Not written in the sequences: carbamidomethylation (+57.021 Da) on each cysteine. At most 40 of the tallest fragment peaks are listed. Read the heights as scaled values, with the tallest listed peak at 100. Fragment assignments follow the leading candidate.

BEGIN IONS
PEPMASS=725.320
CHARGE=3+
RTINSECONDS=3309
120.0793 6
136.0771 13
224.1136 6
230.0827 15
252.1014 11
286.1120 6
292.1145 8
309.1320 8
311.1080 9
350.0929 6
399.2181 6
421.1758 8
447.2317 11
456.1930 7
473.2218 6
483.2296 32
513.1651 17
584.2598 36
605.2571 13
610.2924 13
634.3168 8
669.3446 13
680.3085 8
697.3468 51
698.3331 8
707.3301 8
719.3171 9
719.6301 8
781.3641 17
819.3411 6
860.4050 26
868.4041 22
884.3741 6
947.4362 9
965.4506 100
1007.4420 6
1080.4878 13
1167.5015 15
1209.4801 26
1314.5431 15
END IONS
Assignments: 447.2317 y4 | 610.2924 y5 +Y | 781.3641 y7 +GN | 868.4041 y8 +S | 965.4506 y9 +P | 483.2296 y9^2+ | 1080.4878 y10 +D | 1167.5015 y11 +S | 1314.5431 y12 +M(ox) | 309.1320 b3 +NHG | 456.1930 b4 +F | 584.2598 b5 +Q | 697.3468 b6 +L | 860.4050 b7 +Y | 1007.4420 b8 +M(ox) | 1209.4801 b10 +SD | 605.2571 b10^2+ | 947.4362 y9-H2O | 680.3085 b6-NH3 | 884.3741 b16-NH3^2+ | 224.1136 a2 | 669.3446 a6 | 719.3171 p-H2O^3+ | 719.6301 p-NH3^3+ | 311.1080 internal-YM(ox) | 513.1651 internal-YM(ox)SD | 120.0793 imm F | 136.0771 imm Y
Best match: NHGFQLYM(ox)SDPSGNYGGWK (99%)
Formula: C97H132N26O30S
Intensity explained: 85%
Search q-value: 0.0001
Neutral mass: 2172.938 Da
Order taken from the database: N1-G3, G13-N14, G16-K19

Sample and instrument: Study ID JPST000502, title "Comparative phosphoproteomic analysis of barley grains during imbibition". Recorded for this sample: organism: Hordeum vulgare; strain: Golden Promise; material: embryo; extract: phosphopeptide enrichment (HAMMOC, titania). The digest was prepared with trypsin. Recorded on TripleTOF 5600.